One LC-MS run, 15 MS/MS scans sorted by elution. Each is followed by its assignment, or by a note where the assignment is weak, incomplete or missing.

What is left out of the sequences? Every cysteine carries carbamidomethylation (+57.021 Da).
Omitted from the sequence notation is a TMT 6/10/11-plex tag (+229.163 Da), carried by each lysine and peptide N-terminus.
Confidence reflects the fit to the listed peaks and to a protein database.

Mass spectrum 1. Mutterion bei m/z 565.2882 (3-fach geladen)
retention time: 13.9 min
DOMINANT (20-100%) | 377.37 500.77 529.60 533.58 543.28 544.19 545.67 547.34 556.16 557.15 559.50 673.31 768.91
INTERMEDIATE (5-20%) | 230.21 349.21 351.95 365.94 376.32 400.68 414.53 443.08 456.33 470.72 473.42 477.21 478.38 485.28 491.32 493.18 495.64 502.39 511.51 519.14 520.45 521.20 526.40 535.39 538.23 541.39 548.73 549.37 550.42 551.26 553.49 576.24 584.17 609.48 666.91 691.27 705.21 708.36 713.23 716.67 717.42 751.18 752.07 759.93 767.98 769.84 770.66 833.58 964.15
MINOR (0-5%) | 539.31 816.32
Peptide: SRQEMQEVQSSR
Posterior probability: 0.99
Monoisotopic mass: 1692.8416 Da
Error: +0.7 ppm
From protein: Heterogeneous nuclear ribonucleoproteins A2/B1 (HNRNPA2B1, P22626)
Protein positions: 189-200
Specificity: one end was not made by the enzyme
Identified fragments: 349.21 = y3; 365.94 = b4^2; 456.33 = b2-17; 473.42 = b2; 477.21 = y4; 478.38 = y4+i; 495.64 = b6^2; 547.34 = y9^2; 559.50 = precursor-18^3; 576.24 = y5; 609.48 = b8^2; 673.31 = b9^2; 705.21 = y6; 713.23 = b4-17; 716.67 = b10^2; 816.32 = y7-17

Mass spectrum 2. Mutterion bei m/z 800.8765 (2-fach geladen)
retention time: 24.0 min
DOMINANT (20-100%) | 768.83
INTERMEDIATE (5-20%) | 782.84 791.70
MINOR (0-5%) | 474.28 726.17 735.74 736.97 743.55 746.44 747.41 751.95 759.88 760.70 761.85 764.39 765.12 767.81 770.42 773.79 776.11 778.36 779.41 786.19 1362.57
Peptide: SQYEVM[Oxidation]AEQN[Deamidated]R
Posterior probability: 0.20
Alternative assignments: SQYEVM[Oxidation]AEQ[Deamidated]NR - 0.05; none of these - 0.75
Localization is not certain.
Identified fragments, assuming the first: 765.12 = y6; 791.70 = precursor-18^2

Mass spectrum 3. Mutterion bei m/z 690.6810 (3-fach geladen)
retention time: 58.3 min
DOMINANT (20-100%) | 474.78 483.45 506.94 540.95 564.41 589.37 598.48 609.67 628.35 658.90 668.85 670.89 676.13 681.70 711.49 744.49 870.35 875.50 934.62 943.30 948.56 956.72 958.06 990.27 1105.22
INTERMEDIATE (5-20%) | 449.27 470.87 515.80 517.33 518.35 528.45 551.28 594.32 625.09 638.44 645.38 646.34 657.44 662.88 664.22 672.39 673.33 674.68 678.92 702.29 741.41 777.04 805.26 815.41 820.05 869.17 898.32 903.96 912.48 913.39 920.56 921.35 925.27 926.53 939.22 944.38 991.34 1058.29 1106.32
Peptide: TSVQTEDDQLIAGQSAR with a sodium ion in place of a proton (+21.982 Da); the site is not settled
Posterior probability: 0.90
Identified fragments: 517.33 = b3; 540.95 = y10^2; 564.41 = b8^2; 589.37 = y6 or y11-18^2; 598.48 = y11^2; 628.35 = b9^2 or b4-17; 645.38 = b4; 662.88 = y12^2; 702.29 = y7; 741.41 = b11^2; 805.26 = b13^2; 815.41 = y8; 870.35 = y16^2; 875.50 = b6; 925.27 = y9-18; 943.30 = y9; 944.38 = y9+i; 948.56 = b16^2; 990.27 = b7; 991.34 = b7+i

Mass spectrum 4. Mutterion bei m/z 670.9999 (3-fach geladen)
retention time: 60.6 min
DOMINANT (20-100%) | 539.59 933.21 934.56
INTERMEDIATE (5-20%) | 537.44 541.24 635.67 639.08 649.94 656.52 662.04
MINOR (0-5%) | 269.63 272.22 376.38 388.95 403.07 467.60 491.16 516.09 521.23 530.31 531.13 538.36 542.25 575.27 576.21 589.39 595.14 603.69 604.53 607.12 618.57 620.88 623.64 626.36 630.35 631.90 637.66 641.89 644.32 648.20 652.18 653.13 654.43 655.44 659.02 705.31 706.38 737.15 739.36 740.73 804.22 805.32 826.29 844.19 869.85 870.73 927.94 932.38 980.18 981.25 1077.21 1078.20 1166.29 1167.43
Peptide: VSCEVEPPGSSDPPAPR picked at isotope +1
Posterior probability: 0.99
Monoisotopic mass: 2008.9727 Da
From protein: Ral guanine nucleotide dissociation stimulator-like 2 (RGL2, O15211)
Protein positions: 506-522
Identified fragments: 537.44 = y5; 538.36 = y5+i; 539.59 = y11^2; 644.32 = y13-18^2; 653.13 = y13^2; 705.31 = b4; 706.38 = b4+i; 804.22 = b5; 805.32 = b5+i; 933.21 = b6; 1077.21 = y11

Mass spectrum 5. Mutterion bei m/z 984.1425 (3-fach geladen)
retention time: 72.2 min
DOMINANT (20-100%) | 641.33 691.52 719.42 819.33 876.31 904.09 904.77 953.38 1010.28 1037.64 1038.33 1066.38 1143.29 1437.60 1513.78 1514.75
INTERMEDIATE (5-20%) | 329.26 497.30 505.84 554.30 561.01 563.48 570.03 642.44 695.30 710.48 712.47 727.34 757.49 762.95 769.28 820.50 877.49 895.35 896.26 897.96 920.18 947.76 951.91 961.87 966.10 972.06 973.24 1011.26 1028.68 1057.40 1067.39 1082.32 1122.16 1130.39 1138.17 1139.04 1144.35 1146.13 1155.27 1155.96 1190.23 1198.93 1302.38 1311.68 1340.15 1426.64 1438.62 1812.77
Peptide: unassigned

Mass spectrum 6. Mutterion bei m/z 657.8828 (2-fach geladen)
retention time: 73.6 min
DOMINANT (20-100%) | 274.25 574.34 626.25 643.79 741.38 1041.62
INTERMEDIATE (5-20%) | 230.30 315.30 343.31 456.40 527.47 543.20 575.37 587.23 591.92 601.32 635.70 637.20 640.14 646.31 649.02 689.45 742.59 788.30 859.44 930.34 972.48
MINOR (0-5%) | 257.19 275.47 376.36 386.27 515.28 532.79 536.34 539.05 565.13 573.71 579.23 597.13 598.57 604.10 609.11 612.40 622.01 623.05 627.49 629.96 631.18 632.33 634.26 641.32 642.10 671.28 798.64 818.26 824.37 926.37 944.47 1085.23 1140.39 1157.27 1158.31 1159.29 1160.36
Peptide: ILAVN[Deamidated]GQDVR
Posterior probability: 0.99
Monoisotopic mass: 1313.7506 Da
Error: +0.3 ppm
From protein: Protein scribble homolog (SCRIB, Q14160)
Protein positions: 1058-1067
Identified fragments: 257.19 = y2-17; 274.25 = y2; 315.30 = a1; 343.31 = b1; 456.40 = b2; 527.47 = b3; 574.34 = y5; 575.37 = y5+i; 598.57 = a4; 649.02 = precursor-18^2; 671.28 = y6-18; 689.45 = y6; 741.38 = b5; 798.64 = b6; 859.44 = y8; 972.48 = y9; 1041.62 = b8

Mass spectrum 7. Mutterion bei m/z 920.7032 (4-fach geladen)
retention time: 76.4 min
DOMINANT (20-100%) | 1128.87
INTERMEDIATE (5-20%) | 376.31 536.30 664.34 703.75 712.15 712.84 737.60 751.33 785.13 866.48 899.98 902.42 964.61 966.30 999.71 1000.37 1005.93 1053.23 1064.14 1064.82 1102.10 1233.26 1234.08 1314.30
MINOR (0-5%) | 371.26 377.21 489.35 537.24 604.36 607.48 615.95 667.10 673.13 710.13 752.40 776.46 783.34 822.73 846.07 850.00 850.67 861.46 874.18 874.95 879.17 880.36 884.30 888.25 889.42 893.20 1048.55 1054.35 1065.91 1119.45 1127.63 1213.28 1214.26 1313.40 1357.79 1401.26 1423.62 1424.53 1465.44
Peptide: STAN[Deamidated]GPDKNEPEVEAEQPLCSSQSQCK picked at isotope +1
Posterior probability: 0.90
Monoisotopic mass: 3677.7758 Da
From protein: Gem-associated protein 5 (GEMIN5, Q8TEQ6)
Protein positions: 1396-1422
Identified fragments: 376.31 = y1; 377.21 = y1+i; 489.35 = b3; 536.30 = y2; 537.24 = y2+i; 604.36 = b4; 664.34 = y3; 712.84 = y10^2; 737.60 = b10^2; 751.33 = y4; 752.40 = y4+i; 776.46 = y11^2; 899.98 = b13^2; 964.61 = b14^2; 1064.82 = b16^2; 1128.87 = b17^2; 1234.08 = b19^2; 1423.62 = y10; 1424.53 = y10+i

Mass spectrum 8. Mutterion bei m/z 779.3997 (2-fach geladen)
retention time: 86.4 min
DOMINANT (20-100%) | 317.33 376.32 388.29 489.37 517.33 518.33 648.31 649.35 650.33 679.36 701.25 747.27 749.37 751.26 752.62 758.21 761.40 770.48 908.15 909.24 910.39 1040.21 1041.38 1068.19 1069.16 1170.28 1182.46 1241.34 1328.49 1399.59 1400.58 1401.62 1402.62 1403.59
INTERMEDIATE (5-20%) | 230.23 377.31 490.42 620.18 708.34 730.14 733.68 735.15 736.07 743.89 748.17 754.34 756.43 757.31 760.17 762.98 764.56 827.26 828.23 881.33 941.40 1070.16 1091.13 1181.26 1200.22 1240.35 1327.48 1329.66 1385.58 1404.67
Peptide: SAEMMECLK picked at isotope +1
Posterior probability: 0.99
Monoisotopic mass: 1555.7814 Da
From protein: Thrombospondin type-1 domain-containing protein 7B (THSD7B, Q9C0I4)
Protein positions: 844-852
Identified fragments: 317.33 = b1; 376.32 = y1; 377.31 = y1+i; 388.29 = b2; 489.37 = y2; 490.42 = y2+i; 517.33 = b3; 518.33 = b3+i; 648.31 = b4; 649.35 = y3; 650.33 = y3+i; 761.40 = b5-18 or y4-17; 909.24 = y5; 910.39 = y5+i; 1040.21 = y6; 1068.19 = b7; 1181.26 = b8; 1240.35 = y8

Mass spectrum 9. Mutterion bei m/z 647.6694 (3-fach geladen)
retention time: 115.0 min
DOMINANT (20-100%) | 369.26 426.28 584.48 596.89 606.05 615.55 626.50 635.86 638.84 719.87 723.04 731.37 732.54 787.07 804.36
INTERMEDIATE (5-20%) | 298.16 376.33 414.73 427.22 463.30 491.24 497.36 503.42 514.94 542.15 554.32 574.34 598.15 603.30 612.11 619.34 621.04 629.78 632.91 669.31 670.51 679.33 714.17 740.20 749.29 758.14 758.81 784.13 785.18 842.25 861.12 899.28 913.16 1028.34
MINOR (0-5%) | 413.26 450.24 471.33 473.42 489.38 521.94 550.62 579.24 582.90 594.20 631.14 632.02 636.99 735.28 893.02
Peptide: QLLFPAEEDN[Deamidated]GAGPPR
Posterior probability: 0.98
Monoisotopic mass: 1939.9842 Da
Error: +1.1 ppm
From protein: Rho guanine nucleotide exchange factor 1 (ARHGEF1, Q92888)
Protein positions: 836-851
Identified fragments: 369.26 = y3; 426.28 = y4; 427.22 = y4+i; 471.33 = b2; 497.36 = y5; 521.94 = y10^2; 554.32 = y6; 584.48 = b3; 596.89 = y12-18^2; 606.05 = y12^2; 669.31 = y7; 670.51 = y7+i; 679.33 = y13^2; 723.04 = b11^2; 731.37 = b4; 732.54 = b4+i; 758.81 = b12^2; 787.07 = b13^2

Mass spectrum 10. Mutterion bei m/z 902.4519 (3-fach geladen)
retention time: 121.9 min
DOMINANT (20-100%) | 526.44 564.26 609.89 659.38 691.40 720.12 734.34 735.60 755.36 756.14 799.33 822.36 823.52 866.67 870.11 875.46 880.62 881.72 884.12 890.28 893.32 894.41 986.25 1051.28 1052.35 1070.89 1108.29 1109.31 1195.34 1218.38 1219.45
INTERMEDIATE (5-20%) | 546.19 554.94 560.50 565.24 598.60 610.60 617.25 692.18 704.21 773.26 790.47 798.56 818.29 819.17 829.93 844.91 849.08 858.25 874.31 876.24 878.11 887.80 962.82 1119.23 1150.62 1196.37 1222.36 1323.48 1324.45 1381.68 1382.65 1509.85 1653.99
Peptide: STGALYAPEVYGASGPGYGISQSSR picked at isotope +1
Posterior probability: 0.99
Monoisotopic mass: 2703.3343 Da
From protein: CLIP-associating protein 2 (CLASP2, O75122)
Protein positions: 557-581
Identified fragments: 526.44 = y10^2; 546.19 = b4; 554.94 = y11^2; 564.26 = y5; 565.24 = y5+i; 598.60 = y12^2; 659.38 = b5; 720.12 = b12^2; 734.34 = y7; 755.36 = b13^2; 799.33 = b14^2; 818.29 = b15-18^2; 822.36 = b6; 823.52 = b6+i; 858.25 = y17^2; 866.67 = b16-18^2; 893.32 = b7; 894.41 = b7+i; 986.25 = b18^2; 1051.28 = y10; 1052.35 = y10+i; 1070.89 = b20^2 or y21-18^2; 1108.29 = y11; 1109.31 = y11+i; 1119.23 = b9; 1195.34 = y12; 1196.37 = y12+i; 1218.38 = b10; 1219.45 = b10+i; 1222.36 = b23^2; 1323.48 = y14; 1324.45 = y14+i; 1381.68 = b11; 1382.65 = b11+i

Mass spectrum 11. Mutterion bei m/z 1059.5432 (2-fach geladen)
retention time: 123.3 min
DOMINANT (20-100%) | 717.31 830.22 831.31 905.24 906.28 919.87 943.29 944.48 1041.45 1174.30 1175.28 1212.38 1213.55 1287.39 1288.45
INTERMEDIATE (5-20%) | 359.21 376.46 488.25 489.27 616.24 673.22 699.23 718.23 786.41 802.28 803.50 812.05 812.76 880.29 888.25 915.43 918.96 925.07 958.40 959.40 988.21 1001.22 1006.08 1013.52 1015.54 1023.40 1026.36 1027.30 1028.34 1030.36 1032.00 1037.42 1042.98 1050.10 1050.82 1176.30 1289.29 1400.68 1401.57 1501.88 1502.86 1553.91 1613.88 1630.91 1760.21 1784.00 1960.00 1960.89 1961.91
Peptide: EEQTILPGDNLITECR picked at isotope +1
Posterior probability: 0.65
Alternative assignments: EEQTILPGDN[Deamidated]LITECR - 0.25
A deamidated peptide is hard to tell from a heavier isotope of the unmodified one.
From protein: DBH-like monooxygenase protein 1 (MOXD1, Q6UVY6)
Protein positions: 429-444
Identified fragments, assuming the first: 359.21 = b1; 488.25 = b2; 616.24 = b3; 699.23 = b4-18; 717.31 = b4; 718.23 = b4+i; 802.28 = a5; 830.22 = b5; 880.29 = y15^2; 888.25 = y7-17; 905.24 = y7; 915.43 = a6; 943.29 = b6; 944.48 = b6+i; 1023.40 = b7-17; 1050.10 = precursor-18^2; 1174.30 = y10; 1212.38 = b9; 1287.39 = y11; 1400.68 = y12

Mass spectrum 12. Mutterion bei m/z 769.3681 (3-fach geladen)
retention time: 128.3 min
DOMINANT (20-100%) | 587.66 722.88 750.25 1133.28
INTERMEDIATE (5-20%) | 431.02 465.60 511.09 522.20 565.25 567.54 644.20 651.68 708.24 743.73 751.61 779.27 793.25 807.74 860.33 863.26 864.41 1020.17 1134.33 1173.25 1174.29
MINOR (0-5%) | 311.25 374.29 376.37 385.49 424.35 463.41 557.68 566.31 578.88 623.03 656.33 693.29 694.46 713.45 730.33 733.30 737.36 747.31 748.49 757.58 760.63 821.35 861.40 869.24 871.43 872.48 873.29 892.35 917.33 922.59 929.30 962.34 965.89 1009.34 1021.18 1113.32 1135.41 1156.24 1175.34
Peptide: ATGQCLCLPNVIGQN[Deamidated]CDR
Posterior probability: 0.95
Monoisotopic mass: 2305.0816 Da
Error: +0.4 ppm
From protein: Laminin subunit beta-1 (LAMB1, P07942)
Protein positions: 1050-1067
Identified fragments: 565.25 = y4; 566.31 = y4+i; 587.66 = y10^2; 644.20 = y11^2; 693.29 = y5; 747.31 = b5; 750.25 = y6; 863.26 = y7; 864.41 = y7+i; 962.34 = y8; 1133.28 = b8; 1134.33 = b8+i; 1173.25 = y10; 1174.29 = y10+i

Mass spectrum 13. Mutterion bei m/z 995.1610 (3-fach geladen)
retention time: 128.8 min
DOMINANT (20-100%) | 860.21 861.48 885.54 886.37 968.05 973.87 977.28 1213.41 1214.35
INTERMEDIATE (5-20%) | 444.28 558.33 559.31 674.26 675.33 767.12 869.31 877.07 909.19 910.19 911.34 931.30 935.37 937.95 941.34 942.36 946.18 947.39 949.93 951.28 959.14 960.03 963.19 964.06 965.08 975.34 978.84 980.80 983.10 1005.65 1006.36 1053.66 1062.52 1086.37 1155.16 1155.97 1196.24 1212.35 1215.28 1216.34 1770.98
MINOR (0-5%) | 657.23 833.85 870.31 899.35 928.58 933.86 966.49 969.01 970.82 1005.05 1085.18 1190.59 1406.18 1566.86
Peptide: QTVPDVNTEPSQNEQIIWDDPTAR picked at isotope +1
Posterior probability: 0.99
Monoisotopic mass: 2981.4569 Da
From protein: DNA topoisomerase 2-binding protein 1 (TOPBP1, Q92547)
Protein positions: 1128-1151
Identified fragments: 444.28 = y4; 558.33 = b3; 657.23 = y6-17; 674.26 = y6; 860.21 = y7; 869.31 = b6; 870.31 = b6+i; 885.54 = y15^2; 941.34 = y16-18^2 or y16-17^2; 949.93 = y16^2; 966.49 = b7-17; 1005.65 = b16^2; 1062.52 = b17^2; 1086.37 = y9; 1155.16 = b18^2; 1213.41 = y21^2 or b9; 1214.35 = y10; 1215.28 = y10+i

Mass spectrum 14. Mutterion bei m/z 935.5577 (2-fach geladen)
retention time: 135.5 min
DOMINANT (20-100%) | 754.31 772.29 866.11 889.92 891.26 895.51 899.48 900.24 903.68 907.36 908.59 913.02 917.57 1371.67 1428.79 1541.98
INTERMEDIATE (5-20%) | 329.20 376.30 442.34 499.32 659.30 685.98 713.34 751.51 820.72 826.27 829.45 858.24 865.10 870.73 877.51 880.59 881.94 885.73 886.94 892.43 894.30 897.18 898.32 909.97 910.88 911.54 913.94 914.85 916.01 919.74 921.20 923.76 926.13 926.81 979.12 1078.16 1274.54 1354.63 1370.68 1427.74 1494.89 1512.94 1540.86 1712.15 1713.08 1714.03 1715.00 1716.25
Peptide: VIGPPVVLNCSQK picked at isotope +1
Posterior probability: 0.65
Alternative assignments: VIGPPVVLN[Deamidated]CSQK - 0.05; none of these - 0.30
A deamidated peptide is hard to tell from a heavier isotope of the unmodified one.
Identified fragments, assuming the first: 329.20 = b1; 376.30 = y1; 442.34 = b2; 499.32 = b3; 685.98 = y10^2; 751.51 = y4; 926.13 = precursor-18^2; 1370.68 = y10; 1427.74 = y11; 1540.86 = y12

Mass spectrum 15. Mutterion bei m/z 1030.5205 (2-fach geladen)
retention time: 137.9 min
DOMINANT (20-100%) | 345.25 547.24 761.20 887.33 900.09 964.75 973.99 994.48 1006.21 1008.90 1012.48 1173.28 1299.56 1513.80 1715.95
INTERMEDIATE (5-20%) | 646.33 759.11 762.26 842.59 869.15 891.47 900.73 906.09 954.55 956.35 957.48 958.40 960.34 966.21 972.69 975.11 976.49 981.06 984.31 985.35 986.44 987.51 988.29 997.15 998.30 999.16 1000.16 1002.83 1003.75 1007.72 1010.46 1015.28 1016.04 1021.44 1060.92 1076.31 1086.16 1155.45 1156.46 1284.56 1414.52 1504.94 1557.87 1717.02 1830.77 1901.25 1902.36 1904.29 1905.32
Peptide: N[Deamidated]SDVLQSPLDSAARDEL
Posterior probability: 0.99
Monoisotopic mass: 2059.0272 Da
Error: -0.4 ppm
From protein: Procollagen galactosyltransferase 1 (COLGALT1, Q8NBJ5)
Protein positions: 606-622
Identified fragments: 345.25 = b1; 547.24 = b3; 646.33 = b4; 759.11 = b5; 761.20 = y7; 762.26 = y7+i; 869.15 = b6-18; 887.33 = b6; 891.47 = b15-18^2; 956.35 = b7-18; 1021.44 = precursor-18^2; 1155.45 = y11-18; 1156.46 = y11-17 or a9; 1173.28 = y11; 1284.56 = y12-17; 1299.56 = b10; 1414.52 = y13; 1513.80 = y14; 1715.95 = y16; 1717.02 = y16+i

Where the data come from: The material is from Homo sapiens. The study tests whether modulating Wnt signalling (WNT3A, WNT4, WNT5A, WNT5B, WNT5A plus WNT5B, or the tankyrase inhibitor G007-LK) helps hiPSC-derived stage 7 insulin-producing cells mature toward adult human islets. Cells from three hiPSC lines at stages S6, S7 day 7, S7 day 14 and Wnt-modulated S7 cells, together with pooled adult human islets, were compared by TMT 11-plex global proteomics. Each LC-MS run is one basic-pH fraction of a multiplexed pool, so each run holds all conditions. Recorded for this sample: run type: fraction series; material: hiPSC-derived pancreatic endocrine cells and adult pancreatic islets (mixed in TMT pool); extract: basic pH reversed-phase peptide fraction. Digestion of the proteins employed trypsin. Instrument: Orbitrap Fusion; fragmentation: CID. Low-resolution MS/MS; allow 0.5 m/z on fragment masses.